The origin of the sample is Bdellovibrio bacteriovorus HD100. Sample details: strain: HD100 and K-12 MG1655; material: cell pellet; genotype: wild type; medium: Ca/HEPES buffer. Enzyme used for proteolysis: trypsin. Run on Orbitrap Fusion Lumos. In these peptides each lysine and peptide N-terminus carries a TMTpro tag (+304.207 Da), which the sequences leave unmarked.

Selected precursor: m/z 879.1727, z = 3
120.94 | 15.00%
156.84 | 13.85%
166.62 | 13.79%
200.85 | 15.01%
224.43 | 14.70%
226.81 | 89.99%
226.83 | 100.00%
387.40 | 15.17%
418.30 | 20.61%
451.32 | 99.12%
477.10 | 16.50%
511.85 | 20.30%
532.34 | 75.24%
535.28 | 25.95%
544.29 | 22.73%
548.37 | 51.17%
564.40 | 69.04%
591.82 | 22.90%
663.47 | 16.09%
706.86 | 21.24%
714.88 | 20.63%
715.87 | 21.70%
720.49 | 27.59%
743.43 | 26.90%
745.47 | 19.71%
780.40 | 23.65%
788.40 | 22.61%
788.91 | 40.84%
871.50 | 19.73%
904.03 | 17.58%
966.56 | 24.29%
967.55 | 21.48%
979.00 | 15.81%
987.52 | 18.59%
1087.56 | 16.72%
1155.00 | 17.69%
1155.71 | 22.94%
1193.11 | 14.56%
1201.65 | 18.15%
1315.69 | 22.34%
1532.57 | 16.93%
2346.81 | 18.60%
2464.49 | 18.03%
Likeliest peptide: LNPNQDTINNFLLNGVIK - near certain
PTMs: only the fixed ones; Chemical formula: C106[13C]14H197N27[15N]4O34; Error: -1.0 ppm; Share of listed intensity explained: 30%; Bond coverage: 9 of 17; Protein match: Uncharacterized protein (Bd1184, Q6MNQ6); Position in protein: 123-140; Protein's organism: Bdellovibrio bacteriovorus; Residues whose order the peaks leave open: P3-N4, D6-T7, I8-N14
Assigned peaks: 418.30 b1, 451.32 y1, 532.34 b2, 564.40 y2, 663.47 y3, 720.49 y4, 743.43 b4, 871.50 b5, 1087.56 b7